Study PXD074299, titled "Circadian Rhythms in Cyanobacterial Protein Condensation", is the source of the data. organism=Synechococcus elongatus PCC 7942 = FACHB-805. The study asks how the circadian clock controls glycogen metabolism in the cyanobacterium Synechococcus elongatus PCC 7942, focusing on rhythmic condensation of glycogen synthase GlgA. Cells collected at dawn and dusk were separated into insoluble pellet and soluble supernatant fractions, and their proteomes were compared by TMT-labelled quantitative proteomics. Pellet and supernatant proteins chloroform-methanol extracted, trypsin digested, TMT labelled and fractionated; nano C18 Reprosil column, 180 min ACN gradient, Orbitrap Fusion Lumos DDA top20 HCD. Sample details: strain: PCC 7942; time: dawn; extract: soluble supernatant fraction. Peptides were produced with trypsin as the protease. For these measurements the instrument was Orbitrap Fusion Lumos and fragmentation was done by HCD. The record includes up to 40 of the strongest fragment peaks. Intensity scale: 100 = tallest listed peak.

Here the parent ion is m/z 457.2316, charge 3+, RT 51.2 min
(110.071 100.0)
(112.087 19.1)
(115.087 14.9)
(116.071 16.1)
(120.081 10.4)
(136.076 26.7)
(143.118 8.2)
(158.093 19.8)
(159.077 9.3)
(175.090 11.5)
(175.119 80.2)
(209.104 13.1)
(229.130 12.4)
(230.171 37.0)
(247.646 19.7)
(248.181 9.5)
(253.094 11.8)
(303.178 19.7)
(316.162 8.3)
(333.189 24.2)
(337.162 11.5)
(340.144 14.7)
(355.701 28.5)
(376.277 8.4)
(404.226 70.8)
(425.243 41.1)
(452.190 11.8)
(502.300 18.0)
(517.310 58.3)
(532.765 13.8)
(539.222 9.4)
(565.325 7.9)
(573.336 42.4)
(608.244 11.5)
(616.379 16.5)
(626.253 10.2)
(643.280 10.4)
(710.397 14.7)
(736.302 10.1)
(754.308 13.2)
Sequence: AQHDSSQVLASAR (confidence 0.99)
Formula: C55H92N20O21; Monoisotopic mass: 1368.6746 Da; Error: -1.2 ppm; Matched intensity: 57%; Bond coverage: 9 of 12; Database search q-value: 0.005
Matched peaks:
175.119	y1
333.189	y3
404.226	y4
517.310	y5
616.379	y6
337.162	b3
452.190	b4
539.222	b5
626.253	b6
754.308	b7
158.093	y1-NH3
229.130	y2-NH3
316.162	y3-NH3
608.244	b6-H2O
736.302	b7-H2O
159.077	int. AS
253.094	int. HD
110.071	imm. H
112.087	imm. R-NH3